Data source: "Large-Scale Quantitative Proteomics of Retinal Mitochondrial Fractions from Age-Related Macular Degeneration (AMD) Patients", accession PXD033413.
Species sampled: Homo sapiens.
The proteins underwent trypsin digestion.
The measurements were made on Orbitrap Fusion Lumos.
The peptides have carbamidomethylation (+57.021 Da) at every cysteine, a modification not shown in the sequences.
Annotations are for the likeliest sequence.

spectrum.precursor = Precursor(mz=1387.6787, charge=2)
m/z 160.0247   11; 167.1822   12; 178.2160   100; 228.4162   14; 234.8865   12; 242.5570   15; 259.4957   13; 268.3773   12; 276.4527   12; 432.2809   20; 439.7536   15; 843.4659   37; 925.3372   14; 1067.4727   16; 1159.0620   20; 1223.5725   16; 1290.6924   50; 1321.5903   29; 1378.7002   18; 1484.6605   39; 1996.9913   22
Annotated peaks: 432.2809 -> y4; 1290.6924 -> y12; 1996.9913 -> y18; 1321.5903 -> b12; 1484.6605 -> b13; 1067.4727 -> b10-H2O
Interpretation: YIGGCQVGSYVHYPTISTDMLSVVK (confidence 60%)
Measured neutral mass: 2773.343 Da